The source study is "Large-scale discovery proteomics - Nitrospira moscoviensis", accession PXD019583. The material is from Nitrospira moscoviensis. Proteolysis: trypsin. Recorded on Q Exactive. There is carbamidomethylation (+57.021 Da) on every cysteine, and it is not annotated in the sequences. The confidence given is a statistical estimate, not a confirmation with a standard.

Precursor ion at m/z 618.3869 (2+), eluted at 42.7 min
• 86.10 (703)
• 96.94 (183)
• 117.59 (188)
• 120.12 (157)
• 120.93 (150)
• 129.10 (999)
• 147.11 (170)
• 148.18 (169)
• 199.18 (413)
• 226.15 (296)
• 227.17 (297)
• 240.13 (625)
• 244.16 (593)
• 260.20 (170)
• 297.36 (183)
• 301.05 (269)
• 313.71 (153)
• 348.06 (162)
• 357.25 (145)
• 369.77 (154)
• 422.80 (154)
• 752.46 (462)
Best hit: LLEKPGAGLLPK
Est. probability: 90%
Mods: none
Bonds covered: 5 of 11
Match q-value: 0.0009
Protein's organism: Nitrospira moscoviensis
Residues the ladder does not order: E3-K4, P5-L9
Assignments: immonium L/I 86.10 | y1-H2O 129.10 | y1 147.11 | a2 199.18 | y2-H2O 226.15 | b2 227.17 | y2 244.16 | y3 357.25 | y8 752.46